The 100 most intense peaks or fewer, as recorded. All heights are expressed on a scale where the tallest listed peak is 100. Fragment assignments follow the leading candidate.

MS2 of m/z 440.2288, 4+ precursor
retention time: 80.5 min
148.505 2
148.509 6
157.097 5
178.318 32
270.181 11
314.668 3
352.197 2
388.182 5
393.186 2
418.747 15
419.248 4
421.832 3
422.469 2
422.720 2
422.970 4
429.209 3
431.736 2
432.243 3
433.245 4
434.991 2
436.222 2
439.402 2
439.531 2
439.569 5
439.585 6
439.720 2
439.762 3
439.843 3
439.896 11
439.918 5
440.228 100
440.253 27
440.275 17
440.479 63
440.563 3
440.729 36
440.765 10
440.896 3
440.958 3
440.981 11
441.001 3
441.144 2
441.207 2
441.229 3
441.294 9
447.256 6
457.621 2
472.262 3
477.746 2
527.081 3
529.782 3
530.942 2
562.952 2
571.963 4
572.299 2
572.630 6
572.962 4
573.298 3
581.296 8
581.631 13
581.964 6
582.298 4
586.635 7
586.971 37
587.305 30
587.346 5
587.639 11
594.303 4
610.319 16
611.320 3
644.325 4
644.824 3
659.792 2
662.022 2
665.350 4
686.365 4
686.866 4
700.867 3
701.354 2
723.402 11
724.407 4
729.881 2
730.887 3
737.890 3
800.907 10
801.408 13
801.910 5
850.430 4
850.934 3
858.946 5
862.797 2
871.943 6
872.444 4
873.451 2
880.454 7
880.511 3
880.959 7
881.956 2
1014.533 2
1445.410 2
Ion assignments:
y13++ 737.89
y15+++ 562.95
y15++++ 422.47
z4+ 472.26
z9++ 529.78
z10++ 594.30
z12++ 686.37
z13++ 729.88
c4+ 388.18
c12++ 644.33
c13++ 700.87
c15++ 800.91
precursor++++ 440.23
precursor+++ 586.64
y15++++ iso1 422.72
y15++++ iso2 422.97
precursor++++ iso1 440.48
precursor++++ iso2 440.73
c12++ iso1 644.82
z12++ iso1 686.87
c15++ iso1 801.41
c15++ iso2 801.91
Possible sequences:
#1 APDSLAEQIAHHLAER, probability 0.99
Modified residues: none
Chemical formula: C75H120N24O25
Error: +0.3 ppm
Bond coverage: 8 of 15
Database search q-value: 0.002
Observed mass: 1756.886 Da

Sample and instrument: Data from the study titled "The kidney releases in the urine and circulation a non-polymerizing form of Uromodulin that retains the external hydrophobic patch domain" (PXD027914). Recorded for this sample: organism: Homo sapiens; method: Orbitrap Fusion Lumos, trypsin digest, EThcD. Proteins were subjected to digestion with trypsin. Ions fragmented via EThcD.